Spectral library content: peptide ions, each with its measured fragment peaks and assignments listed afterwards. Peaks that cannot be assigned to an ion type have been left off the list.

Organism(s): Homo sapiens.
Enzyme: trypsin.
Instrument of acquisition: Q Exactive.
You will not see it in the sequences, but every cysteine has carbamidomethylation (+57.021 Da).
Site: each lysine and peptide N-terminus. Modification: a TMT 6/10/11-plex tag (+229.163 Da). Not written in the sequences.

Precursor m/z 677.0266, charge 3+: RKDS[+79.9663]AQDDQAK
(230.170, 77)[cleaved tag]  (358.268, 10)[y1-H2O]  (376.275, 29)[y1]
(386.272, 16)[b1]  (429.781, 53)[b3^2]  (447.313, 14)[y2]
(464.293, 16)[b4-H3PO4^2]  (558.348, 10)[y3-NH3]  (563.843, 7)[b6-H3PO4^2]
(575.371, 35)[y3]  (612.838, 9)[b6^2]  (621.355, 27)[b7-H3PO4^2]
(644.369, 100)[precursor-H3PO4^3]  (678.865, 34)[b8-H3PO4^2]  (690.399, 20)[y4]
(787.414, 10)[y5-H2O]  (805.436, 9)[y5]  (858.558, 7)[b3]
(1073.538, 15)[y8-H3PO4]
Est. probability: 0.99

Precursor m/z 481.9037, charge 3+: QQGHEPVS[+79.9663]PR
(110.071, 100)[immonium H]  (112.087, 6)[immonium R-NH3]  (158.092, 5)[y1-NH3]
(169.133, 5)[int(PV-CO)]  (175.118, 24)[y1]  (197.128, 3)[int(PV)]
(230.169, 19)[cleaved tag]  (239.113, 3)[int(HE-CO)]  (249.097, 3)[int(HE-H2O)]
(254.160, 3)[y2-H2O]  (255.144, 7)[y2-NH3]  (267.108, 3)[int(HE)]
(269.160, 4)[y5-H3PO4^2]  (272.171, 41)[y2]  (330.232, 7)[a1]
(340.686, 15)[b4^2]  (358.227, 21)[b1]  (405.207, 7)[b5^2]
(440.260, 11)[y4-H3PO4]  (453.733, 3)[b6^2]  (458.293, 5)[a2]
(486.286, 28)[b2]  (515.312, 6)[a3]  (526.280, 4)[b3-NH3]
(537.312, 52)[y5-H3PO4]  (543.307, 65)[b3]  (652.371, 10)[a4]
(666.354, 8)[y6-H3PO4]  (680.365, 9)[b4]  (781.412, 3)[a5]
(809.408, 6)[b5]
Est. probability: 0.99

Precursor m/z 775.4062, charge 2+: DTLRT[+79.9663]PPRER
(112.086, 30)[immonium R-NH3]  (157.108, 17)[y1-H2O]  (175.118, 92)[y1]
(230.170, 37)[cleaved tag]  (286.150, 15)[y2-H2O]  (345.196, 43)[b1]
(446.244, 21)[b2]  (554.322, 36)[y9-H3PO4^2]  (637.341, 32)[y5-NH3]
(654.366, 48)[y5]  (715.429, 24)[b4]  (726.415, 100)[precursor-H3PO4^2]
(798.463, 67)[b5-H3PO4]
Est. probability: 0.99

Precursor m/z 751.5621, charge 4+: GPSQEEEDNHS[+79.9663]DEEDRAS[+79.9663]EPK
(110.071, 98)[immonium H]  (230.169, 65)[cleaved tag]  (237.167, 6)[y2^2]
(252.108, 11)[int(NH)]  (259.196, 7)[a1]  (287.191, 27)[b1]
(376.274, 25)[y1]  (384.243, 6)[b2]  (443.279, 10)[a3]
(449.767, 23)[y6-H3PO4^2]  (453.264, 14)[b3-H2O]  (471.275, 34)[b3]
(473.327, 100)[y2]  (507.281, 16)[y7-H3PO4^2]  (571.338, 17)[a4]
(571.802, 9)[y8-H3PO4^2]  (584.358, 14)[y3-H2O]  (599.333, 45)[b4]
(602.370, 8)[y3]  (636.322, 23)[y9-H3PO4^2]  (671.390, 15)[y4-H3PO4]
(693.837, 16)[y10-H3PO4^2]  (742.427, 14)[y5-H3PO4]  (777.336, 6)[y11-H3PO4^2]
(829.422, 15)[a6]  (857.417, 31)[b6]  (986.460, 15)[b7]
(1101.486, 40)[b8]  (1197.514, 6)[b9-H2O]  (1215.529, 24)[b9]
Est. probability: 0.99